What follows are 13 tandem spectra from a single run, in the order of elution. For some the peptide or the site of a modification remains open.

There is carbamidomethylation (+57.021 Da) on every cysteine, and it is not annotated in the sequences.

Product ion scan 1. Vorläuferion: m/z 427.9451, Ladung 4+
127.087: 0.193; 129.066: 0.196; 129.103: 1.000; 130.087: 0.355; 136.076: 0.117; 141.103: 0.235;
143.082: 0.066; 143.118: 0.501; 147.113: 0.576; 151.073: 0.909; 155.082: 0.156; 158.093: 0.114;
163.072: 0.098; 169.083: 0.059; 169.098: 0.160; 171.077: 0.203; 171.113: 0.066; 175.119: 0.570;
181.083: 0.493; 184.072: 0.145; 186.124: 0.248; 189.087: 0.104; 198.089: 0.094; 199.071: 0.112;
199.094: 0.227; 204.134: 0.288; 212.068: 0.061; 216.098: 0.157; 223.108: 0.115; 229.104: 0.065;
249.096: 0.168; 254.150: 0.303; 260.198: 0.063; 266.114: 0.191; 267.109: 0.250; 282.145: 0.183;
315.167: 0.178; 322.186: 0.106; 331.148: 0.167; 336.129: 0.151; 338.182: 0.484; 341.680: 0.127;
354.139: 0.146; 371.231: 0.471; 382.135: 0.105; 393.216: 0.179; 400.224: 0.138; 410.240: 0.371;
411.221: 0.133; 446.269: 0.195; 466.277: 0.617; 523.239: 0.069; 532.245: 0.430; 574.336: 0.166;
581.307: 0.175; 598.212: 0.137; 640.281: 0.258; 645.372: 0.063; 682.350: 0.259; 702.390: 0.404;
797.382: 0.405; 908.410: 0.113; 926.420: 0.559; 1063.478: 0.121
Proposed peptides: no reliable match
Observed mass: 1707.751 Da

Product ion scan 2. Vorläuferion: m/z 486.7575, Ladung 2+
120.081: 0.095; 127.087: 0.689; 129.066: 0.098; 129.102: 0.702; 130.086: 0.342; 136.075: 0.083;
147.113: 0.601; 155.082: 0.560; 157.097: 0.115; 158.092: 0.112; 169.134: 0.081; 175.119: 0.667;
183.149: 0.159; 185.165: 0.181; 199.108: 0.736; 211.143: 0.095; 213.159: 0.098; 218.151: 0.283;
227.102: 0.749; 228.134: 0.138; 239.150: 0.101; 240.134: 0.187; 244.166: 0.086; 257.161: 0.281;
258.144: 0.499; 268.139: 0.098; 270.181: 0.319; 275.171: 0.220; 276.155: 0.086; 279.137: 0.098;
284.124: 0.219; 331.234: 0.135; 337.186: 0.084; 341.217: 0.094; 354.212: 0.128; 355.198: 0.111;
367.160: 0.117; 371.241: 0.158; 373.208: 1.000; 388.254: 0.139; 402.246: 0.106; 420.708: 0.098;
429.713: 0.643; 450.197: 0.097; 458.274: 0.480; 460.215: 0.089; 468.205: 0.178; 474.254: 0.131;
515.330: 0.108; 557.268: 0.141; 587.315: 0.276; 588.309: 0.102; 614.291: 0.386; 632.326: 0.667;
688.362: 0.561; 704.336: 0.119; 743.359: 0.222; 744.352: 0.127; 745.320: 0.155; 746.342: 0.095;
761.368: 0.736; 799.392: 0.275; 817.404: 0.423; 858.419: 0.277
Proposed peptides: no confident match
Observed mass: 971.500 Da

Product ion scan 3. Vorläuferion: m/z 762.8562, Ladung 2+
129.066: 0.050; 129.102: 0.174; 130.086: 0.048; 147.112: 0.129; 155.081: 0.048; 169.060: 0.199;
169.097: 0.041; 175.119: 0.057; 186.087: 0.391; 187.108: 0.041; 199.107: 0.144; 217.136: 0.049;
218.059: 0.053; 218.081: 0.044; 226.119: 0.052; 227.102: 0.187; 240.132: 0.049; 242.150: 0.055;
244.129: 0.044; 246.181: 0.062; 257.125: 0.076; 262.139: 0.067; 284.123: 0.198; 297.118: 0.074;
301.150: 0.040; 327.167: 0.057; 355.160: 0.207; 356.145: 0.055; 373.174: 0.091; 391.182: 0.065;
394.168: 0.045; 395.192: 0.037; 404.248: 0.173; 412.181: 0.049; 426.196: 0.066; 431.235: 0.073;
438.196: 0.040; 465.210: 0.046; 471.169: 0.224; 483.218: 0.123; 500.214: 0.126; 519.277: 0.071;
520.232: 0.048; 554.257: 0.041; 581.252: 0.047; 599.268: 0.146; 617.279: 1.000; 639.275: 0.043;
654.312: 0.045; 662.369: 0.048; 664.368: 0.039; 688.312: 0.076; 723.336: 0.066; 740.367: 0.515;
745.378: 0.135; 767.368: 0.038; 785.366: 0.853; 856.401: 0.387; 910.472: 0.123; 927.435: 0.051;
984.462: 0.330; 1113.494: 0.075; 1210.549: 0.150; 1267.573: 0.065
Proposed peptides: none found
Observed mass: 1523.698 Da

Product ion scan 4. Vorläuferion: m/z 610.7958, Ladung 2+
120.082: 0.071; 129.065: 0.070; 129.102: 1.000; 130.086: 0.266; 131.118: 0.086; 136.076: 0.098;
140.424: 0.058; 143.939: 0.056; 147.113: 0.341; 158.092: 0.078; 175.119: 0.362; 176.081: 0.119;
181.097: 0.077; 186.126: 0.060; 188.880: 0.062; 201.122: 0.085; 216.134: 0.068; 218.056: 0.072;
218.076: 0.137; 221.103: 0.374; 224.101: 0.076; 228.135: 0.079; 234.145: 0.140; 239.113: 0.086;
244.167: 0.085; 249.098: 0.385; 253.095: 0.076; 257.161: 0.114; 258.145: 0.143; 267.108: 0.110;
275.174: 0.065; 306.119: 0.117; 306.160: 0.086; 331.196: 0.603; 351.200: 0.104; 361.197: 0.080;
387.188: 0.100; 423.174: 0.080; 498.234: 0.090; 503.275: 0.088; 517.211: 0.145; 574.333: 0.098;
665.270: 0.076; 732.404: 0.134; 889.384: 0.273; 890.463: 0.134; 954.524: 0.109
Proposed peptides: unidentified
Observed mass: 1219.577 Da

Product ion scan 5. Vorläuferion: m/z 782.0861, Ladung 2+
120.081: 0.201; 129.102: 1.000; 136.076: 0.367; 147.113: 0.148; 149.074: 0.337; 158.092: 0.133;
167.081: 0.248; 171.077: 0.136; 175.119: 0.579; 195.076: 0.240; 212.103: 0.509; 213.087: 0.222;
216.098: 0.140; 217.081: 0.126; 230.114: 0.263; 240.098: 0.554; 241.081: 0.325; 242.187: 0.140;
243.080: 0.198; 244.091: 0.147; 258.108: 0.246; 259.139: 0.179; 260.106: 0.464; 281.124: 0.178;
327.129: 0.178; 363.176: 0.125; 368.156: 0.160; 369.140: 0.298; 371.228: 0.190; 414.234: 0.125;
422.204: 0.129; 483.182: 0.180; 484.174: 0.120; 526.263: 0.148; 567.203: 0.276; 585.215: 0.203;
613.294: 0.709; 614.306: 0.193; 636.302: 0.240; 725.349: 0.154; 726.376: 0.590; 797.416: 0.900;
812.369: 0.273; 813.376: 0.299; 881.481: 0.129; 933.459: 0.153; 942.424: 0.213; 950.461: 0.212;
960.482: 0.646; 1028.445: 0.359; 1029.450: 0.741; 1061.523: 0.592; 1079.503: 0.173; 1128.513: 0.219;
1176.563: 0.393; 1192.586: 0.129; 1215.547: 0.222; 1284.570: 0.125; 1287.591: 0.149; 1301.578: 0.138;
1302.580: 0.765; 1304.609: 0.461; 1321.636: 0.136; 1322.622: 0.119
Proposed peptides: unassigned
Observed mass: 1562.158 Da
Some peaks fit a peptide that may have been co-isolated: QEQDTYALSSYTR, charge 2, m/z 781.36; its peaks: y1 175.119, b2 258.108, y4 526.263, y5 613.294, y6 726.376, y7 797.416, y8 960.482, y9 1061.523, y11 1304.609

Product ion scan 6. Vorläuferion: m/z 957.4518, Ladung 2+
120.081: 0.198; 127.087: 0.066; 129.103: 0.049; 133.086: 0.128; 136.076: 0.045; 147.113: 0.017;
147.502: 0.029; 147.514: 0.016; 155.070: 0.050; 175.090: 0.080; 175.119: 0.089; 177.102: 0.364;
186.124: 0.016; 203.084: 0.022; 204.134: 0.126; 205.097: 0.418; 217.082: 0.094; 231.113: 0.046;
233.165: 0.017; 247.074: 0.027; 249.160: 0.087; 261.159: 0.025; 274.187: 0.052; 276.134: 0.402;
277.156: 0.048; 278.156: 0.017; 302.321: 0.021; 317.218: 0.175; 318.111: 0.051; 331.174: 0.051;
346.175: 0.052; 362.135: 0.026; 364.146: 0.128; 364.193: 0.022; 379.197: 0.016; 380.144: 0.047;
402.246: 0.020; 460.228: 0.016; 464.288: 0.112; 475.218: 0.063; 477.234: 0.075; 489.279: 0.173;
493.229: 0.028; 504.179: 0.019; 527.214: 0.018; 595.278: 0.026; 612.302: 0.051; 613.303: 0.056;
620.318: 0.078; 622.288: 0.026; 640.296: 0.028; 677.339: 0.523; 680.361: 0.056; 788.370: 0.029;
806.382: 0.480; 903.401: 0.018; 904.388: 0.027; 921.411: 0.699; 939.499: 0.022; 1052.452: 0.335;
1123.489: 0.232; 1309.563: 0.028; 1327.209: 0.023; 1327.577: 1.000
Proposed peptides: unassigned
Observed mass: 1912.889 Da

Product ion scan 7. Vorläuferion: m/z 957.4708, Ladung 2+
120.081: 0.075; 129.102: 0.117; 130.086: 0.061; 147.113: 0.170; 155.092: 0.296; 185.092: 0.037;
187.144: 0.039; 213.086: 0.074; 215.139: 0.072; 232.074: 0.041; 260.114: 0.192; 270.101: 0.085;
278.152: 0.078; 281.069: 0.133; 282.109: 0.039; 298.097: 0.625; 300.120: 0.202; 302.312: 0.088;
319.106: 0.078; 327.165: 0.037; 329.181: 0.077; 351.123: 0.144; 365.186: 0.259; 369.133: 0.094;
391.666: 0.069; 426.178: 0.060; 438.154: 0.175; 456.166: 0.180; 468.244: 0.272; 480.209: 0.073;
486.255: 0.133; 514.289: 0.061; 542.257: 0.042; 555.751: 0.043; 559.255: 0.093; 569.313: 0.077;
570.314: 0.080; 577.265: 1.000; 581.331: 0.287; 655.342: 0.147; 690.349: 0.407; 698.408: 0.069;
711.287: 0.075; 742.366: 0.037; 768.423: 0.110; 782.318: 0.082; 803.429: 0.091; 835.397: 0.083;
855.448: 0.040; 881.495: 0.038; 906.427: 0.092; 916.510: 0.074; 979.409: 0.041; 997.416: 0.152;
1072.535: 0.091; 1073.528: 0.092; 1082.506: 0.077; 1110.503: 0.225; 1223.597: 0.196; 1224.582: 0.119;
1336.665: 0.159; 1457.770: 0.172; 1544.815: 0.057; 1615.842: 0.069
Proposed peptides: no peptide assigned
Observed mass: 1912.927 Da

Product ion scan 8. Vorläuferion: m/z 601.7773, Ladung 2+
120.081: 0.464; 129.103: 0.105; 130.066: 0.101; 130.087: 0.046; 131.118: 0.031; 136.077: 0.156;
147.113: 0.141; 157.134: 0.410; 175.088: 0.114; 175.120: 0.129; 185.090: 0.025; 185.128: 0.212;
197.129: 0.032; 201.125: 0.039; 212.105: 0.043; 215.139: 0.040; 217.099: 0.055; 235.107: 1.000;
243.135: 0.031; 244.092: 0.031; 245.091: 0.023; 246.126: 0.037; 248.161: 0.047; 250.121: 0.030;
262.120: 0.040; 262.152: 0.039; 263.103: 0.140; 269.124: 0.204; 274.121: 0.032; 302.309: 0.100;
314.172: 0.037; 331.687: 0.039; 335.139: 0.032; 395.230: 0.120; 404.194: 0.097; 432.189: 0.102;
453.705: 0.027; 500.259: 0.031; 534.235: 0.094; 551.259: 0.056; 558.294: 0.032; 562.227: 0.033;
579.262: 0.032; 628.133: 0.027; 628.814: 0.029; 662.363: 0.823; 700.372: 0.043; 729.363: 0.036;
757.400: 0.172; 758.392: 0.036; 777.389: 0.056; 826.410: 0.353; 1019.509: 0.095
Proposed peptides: none found
Observed mass: 1201.540 Da

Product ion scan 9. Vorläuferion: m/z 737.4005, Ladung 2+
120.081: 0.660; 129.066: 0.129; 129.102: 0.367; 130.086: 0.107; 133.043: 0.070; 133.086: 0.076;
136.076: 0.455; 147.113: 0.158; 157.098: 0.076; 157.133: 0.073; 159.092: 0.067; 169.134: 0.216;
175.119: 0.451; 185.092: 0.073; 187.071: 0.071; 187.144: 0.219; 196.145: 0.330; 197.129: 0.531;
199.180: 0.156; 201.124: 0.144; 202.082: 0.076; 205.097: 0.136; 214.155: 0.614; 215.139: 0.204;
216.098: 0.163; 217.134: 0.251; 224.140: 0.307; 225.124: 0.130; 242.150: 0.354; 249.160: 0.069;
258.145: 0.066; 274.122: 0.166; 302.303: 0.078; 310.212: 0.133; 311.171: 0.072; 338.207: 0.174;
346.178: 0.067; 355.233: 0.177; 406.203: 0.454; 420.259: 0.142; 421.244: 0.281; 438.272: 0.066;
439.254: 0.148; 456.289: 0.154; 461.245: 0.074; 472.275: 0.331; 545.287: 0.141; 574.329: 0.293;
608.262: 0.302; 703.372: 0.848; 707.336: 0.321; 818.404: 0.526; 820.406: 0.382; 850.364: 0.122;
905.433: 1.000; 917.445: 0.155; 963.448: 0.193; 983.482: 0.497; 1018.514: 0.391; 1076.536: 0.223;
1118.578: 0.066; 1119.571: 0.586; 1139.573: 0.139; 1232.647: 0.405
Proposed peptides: none found
Observed mass: 1472.786 Da

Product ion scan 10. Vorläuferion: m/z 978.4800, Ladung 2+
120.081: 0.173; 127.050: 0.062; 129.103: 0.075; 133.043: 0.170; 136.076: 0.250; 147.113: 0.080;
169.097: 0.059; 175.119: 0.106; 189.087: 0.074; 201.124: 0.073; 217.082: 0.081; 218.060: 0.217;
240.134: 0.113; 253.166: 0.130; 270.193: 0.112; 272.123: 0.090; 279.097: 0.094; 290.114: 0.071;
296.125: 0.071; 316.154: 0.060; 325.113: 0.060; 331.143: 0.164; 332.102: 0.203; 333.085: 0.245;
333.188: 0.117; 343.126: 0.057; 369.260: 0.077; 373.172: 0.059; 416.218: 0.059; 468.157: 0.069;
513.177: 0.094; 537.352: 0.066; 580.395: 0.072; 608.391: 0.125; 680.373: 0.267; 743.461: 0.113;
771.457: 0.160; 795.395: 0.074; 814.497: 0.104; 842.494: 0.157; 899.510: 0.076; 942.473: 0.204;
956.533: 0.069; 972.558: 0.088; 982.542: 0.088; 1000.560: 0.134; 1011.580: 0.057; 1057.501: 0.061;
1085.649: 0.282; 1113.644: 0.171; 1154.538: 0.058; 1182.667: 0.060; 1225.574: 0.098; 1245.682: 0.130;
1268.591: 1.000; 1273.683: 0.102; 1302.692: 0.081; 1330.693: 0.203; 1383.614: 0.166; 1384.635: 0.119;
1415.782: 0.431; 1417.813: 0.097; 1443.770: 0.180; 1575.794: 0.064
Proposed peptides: not identified
Observed mass: 1954.945 Da
Some peaks fit a peptide that may have been co-isolated: VGDTSLDPNDFDFTVTGR, charge 2, m/z 978.45; its peaks: y1 175.119, b3 272.123, y3 333.188, b4 373.172, y6 680.373, y7 795.395, y8 942.473, y9 1057.501, y11 1268.591, y12 1383.614

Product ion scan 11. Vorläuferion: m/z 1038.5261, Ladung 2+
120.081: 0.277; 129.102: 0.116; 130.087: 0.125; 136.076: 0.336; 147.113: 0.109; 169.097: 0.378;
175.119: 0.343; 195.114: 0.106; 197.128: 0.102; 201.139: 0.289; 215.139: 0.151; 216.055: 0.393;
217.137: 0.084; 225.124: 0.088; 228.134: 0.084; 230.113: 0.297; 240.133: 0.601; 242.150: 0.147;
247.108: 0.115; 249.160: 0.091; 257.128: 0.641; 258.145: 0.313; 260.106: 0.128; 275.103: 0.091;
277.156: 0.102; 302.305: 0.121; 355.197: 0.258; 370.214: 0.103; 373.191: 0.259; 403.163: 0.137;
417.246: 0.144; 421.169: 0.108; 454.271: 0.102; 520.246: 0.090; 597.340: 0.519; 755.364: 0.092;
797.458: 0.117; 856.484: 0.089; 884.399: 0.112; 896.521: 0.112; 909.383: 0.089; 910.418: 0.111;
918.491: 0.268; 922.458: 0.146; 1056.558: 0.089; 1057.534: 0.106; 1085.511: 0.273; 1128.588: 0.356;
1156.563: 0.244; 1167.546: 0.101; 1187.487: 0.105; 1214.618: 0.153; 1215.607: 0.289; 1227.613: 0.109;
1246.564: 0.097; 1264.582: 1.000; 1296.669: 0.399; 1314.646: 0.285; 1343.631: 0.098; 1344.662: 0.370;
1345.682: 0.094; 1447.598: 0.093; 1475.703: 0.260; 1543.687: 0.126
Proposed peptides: no peptide assigned
Observed mass: 2075.038 Da

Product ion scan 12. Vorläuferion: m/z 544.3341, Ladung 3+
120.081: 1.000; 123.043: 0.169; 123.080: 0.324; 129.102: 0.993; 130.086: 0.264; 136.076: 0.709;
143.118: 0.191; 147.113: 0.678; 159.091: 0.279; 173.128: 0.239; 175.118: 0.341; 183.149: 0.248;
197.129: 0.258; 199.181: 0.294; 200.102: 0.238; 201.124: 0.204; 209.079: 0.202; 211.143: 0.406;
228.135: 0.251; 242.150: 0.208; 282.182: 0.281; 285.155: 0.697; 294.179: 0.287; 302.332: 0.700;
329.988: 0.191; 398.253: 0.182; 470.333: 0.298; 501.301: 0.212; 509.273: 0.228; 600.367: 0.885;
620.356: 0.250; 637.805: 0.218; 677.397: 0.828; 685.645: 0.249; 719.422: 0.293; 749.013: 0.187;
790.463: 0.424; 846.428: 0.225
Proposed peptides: no reliable match
Observed mass: 1629.980 Da

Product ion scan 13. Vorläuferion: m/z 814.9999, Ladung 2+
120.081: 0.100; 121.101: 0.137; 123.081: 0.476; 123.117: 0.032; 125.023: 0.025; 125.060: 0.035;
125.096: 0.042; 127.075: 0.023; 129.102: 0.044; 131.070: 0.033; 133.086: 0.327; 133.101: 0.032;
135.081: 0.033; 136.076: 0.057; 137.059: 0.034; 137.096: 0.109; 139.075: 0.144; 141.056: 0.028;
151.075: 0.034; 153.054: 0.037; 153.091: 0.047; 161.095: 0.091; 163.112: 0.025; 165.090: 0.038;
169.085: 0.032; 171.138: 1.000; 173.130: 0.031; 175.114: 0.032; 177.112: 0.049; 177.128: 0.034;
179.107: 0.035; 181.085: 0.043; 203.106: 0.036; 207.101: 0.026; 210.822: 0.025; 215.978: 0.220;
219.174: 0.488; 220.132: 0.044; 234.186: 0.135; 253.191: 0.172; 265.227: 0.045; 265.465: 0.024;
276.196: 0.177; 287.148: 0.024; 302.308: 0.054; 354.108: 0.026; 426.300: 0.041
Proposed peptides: none found
Observed mass: 1627.985 Da

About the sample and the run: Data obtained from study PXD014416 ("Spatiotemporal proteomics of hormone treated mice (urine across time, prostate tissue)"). The analysed material came from Mus musculus. A mouse model of hormone-induced urinary dysfunction (bladder outlet obstruction) was studied by label-free proteomics. Urine was collected from the same mice before and after 2, 4 and 8 weeks of hormone pellet treatment, and prostate tissue from treated and untreated mice was collected after 8 weeks. Sample conditions: material: prostate; treatment: untreated; time: 8 weeks. Digestion of the proteins employed trypsin. Spectra were acquired by HCD fragmentation; the instrument was Q Exactive.